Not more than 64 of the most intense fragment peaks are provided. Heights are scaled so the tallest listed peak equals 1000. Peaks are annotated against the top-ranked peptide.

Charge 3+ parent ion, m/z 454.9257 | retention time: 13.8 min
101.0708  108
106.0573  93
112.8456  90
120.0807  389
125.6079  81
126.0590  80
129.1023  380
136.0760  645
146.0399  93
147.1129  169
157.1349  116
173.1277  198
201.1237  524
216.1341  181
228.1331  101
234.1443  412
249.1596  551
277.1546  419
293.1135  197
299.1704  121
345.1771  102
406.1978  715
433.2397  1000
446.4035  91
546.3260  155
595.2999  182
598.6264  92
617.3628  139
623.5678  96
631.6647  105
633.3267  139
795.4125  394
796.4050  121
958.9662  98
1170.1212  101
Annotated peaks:
ion	m/z
y1	147.1129
y2	234.1443
y4	433.2397
y5	546.3260
y6	617.3628
b2	277.1546
b3	406.1978
y1-H2O	129.1023
y2-H2O	216.1341
y3-NH3	345.1771
a2	249.1596
LN internal	228.1331
YE internal	293.1135
LNA internal	299.1704
imm(Q)	101.0708
imm(Y)	136.0760
Sequence: IYEILNAIAQSK, 0.99
Share of listed intensity explained: 64%
Cleavages seen: 7 of 11
Source protein: 3',5'-cyclic-nucleotide phosphodiesterase (HP_1042, O25683)
Position in protein: 43-54
Species: Helicobacter pylori
Neutral mass: 1361.755 Da

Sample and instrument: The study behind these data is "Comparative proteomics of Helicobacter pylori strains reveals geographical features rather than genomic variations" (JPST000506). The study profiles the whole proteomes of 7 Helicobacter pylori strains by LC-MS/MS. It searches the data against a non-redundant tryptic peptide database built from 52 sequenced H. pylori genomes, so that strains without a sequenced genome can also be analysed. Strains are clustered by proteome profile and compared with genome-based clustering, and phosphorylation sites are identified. Sample details: organism: Helicobacter pylori. Proteins were cut into peptides with trypsin.